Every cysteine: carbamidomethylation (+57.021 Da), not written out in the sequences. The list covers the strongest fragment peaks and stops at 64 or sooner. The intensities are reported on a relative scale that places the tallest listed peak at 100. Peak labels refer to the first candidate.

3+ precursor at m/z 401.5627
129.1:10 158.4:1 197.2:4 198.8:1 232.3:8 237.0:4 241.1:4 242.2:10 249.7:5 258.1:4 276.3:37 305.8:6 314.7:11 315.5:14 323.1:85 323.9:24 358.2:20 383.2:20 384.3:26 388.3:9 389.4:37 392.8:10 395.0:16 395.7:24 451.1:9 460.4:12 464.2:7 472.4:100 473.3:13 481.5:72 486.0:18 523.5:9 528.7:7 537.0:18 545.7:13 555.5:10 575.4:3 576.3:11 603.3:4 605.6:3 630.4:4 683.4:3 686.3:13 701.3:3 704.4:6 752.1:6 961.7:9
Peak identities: y2 (276.3); y3 (389.4); y4 (460.4); y5 (575.4); y6 (704.4); y8 (961.7); y8^2 (481.5); y9^2 (545.7); b2 (242.2); b5^2 (314.7); y2-H2O (258.1); y8-H2O^2 (472.4); b5-H2O^2 (305.8); parent-H2O^3 (395.7)
Candidates: {"LKEKEDALTR": "confident, 99%"}
Chemical formula: C51H91N15O18 | Mass error: -0.3 ppm | Share of listed intensity explained: 46% | Observed mass: 1201.666 Da | Residues whose order the peaks leave open: E3-K4, T9-R10

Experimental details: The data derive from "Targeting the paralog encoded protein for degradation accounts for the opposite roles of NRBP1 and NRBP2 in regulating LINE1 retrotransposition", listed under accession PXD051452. Sample: Homo sapiens. Sample conditions: strain: MCF-7; material: cells; extract: immunoprecipitate, in-gel trypsin digest. enzyme=trypsin. Fragments were measured at unit resolution, so match them within 0.5 m/z.